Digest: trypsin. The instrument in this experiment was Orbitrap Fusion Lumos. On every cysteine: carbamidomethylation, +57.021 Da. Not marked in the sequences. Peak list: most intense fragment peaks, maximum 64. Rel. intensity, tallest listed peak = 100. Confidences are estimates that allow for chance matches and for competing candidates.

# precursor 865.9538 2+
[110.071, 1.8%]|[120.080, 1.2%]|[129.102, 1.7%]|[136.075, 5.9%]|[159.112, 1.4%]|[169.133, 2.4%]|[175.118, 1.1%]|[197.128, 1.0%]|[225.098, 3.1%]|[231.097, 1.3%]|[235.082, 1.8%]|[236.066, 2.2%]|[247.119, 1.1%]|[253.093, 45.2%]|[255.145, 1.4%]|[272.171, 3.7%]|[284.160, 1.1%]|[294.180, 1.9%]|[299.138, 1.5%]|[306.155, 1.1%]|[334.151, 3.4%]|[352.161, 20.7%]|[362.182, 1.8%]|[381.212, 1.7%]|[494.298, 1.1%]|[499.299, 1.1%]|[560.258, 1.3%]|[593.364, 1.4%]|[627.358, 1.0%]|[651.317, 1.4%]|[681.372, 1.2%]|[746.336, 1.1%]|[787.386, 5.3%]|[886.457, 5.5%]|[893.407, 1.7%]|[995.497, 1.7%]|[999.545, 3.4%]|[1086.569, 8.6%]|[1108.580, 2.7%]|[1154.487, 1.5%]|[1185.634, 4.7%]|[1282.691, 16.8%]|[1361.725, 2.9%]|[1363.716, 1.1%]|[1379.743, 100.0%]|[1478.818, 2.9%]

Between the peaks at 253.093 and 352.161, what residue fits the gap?
The residue mass of valine (V) is 99.068, which matches the gap of 99.068.

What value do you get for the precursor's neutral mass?
Mass (neutral) 1729.893 Da, computed as (m/z − 1.00728) × 2.

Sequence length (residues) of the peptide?
It has 15 residues.

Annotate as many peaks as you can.
m/z 175.12: y1
m/z 272.17: y2
m/z 499.30: y4
m/z 627.36: y5
m/z 787.39: y6
m/z 886.46: y7
m/z 999.55: y8
m/z 1086.57: y9
m/z 1185.63: y10
m/z 1282.69: y11
m/z 1379.74: y12
m/z 1478.82: y13
m/z 253.09: b2
m/z 352.16: b3
m/z 255.15: y2-NH3
m/z 1361.73: y12-H2O
m/z 681.37: y12-H2O 2+
m/z 235.08: b2-H2O
m/z 334.15: b3-H2O
m/z 225.10: a2
m/z 169.13: internal VP-CO
m/z 197.13: internal VP
m/z 284.16: internal PVS
m/z 294.18: internal VPP
m/z 381.21: internal PPVS
m/z 494.30: internal PPVSL
m/z 593.36: internal PPVSLV
m/z 110.07: imm. H

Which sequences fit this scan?
DHVPPVSLVCQNIPR [0.99]

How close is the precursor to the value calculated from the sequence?
m/z (calc) = 865.9540; error = -0.2 ppm.